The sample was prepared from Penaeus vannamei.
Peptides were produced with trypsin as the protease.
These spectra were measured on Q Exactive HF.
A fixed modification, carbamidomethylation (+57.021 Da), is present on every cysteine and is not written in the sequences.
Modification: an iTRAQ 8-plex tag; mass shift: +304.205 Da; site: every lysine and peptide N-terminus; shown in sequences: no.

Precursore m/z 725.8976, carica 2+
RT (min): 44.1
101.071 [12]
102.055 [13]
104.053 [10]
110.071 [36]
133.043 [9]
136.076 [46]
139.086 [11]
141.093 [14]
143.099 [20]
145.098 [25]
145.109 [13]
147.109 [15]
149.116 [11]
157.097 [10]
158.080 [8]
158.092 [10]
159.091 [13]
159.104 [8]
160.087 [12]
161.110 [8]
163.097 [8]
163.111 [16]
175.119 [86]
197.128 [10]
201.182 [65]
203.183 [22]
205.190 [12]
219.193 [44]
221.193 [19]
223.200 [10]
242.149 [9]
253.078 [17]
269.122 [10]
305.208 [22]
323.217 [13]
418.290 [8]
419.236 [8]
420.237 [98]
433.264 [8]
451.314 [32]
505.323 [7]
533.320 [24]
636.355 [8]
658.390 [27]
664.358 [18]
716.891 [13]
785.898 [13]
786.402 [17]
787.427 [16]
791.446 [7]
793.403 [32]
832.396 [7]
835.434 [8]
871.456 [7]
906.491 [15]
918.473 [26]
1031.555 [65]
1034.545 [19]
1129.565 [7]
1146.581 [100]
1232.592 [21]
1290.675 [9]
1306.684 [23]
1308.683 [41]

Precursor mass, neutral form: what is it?
In daltons, 1449.781, from (m/z − 1.00728) × 2.

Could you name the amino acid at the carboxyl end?
That is arginine (R).

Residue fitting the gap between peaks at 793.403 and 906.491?
The gap equals 113.088 and corresponds to leucine or isoleucine (L/I), which has a residue mass of 113.084.

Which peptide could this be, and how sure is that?
DLMELQLER, 0.99

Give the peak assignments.
101.071 immonium Q, 102.055 immonium E, 104.053 immonium M, 158.092 y1-NH3, 175.119 y1, 420.237 b1, 505.323 a2, 533.320 b2, 658.390 y5, 664.358 b3, 716.891 p-H2O^2, 787.427 y6, 793.403 b4, 906.491 b5, 918.473 y7, 1031.555 y8, 1034.545 b6

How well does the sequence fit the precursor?
Computed m/z 725.8975, giving +0.2 ppm error.

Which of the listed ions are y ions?
y1, y5, y6, y7 and y8.

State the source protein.
Tubulin beta chain (C7M84_013384, A0A3R7MS58), residues 42 to 50; the same sequence is also encoded elsewhere (other genes: 1).